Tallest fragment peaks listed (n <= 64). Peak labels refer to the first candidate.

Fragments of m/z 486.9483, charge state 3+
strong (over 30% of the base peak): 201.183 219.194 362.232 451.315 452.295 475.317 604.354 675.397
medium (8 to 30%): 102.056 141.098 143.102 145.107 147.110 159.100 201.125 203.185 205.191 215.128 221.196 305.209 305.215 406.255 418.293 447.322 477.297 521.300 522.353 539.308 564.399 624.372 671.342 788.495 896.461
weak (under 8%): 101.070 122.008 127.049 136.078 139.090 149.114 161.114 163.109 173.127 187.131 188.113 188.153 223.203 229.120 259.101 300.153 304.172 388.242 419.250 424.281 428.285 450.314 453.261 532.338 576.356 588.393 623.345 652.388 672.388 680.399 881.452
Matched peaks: 451.315 -> y1 +K(+304.21); 522.353 -> y2 +A; 671.342 -> y3 +C(+45.99); 362.232 -> b1 +(+304.21)-G; 475.317 -> b2 +L; 604.354 -> b3 +E; 675.397 -> b4 +A; 447.322 -> a2; 576.356 -> a3; 102.056 -> Imm-E; 305.209 -> intact tag
Top hit: (+304.21)-GLEAIC(+45.99)AK(+304.21) (99%)
Error: +2.4 ppm
Cleavages seen: 7 of 7
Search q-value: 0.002
Species: Homo sapiens
Precursor neutral mass: 1457.823 Da
Residues whose order the peaks leave open: none

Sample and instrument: This sample is of Homo sapiens origin. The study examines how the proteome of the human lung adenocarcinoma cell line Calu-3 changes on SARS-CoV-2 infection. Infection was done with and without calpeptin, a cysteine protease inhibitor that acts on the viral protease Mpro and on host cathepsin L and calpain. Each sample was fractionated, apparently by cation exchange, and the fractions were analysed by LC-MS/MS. Sample conditions: strain: Calu-3; material: cells. The proteins underwent trypsin digestion. MS used: TripleTOF 5600.